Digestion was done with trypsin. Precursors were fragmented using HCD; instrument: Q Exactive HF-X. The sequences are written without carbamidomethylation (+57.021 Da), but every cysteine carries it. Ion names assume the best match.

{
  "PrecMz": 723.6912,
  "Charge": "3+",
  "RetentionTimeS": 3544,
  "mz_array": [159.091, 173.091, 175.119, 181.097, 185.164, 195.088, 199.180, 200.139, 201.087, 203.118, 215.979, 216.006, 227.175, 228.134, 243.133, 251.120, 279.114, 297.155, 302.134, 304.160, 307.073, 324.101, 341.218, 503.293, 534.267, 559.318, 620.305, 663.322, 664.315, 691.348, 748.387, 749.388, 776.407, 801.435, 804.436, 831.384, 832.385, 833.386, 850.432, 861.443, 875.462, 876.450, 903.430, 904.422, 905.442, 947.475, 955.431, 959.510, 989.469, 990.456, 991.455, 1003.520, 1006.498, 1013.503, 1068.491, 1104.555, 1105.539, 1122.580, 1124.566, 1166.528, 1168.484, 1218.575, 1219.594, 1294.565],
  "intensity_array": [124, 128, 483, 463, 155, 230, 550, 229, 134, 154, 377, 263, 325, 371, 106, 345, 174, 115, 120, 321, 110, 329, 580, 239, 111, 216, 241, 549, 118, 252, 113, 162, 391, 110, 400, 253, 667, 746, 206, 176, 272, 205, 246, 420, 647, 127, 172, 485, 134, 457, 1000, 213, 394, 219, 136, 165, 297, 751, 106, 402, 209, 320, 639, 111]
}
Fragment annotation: 175.119 = y1+, 503.293 = y4+, 663.322 = y5+, 776.407 = y6+, 905.442 = y7+, 1006.498 = y8+, 1166.528 = y9+, 1294.565 = y10+, 195.088 = b2+, 203.118 = b4++, 691.348 = b8+, 804.436 = b9+, 875.462 = b10+, 1003.520 = b11+, 989.469 = y8-NH3+
Best match: GHPLGATGLAQCTELCSQLR
Confidence: high
Other contenders: none
Modified residues: only the fixed ones
Calculated mass: 2168.0467 Da
Mass error: +2.4 ppm
Share of listed intensity explained: 25%
Bonds covered: 12 of 19
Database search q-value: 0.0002
Neutral mass: 2168.052 Da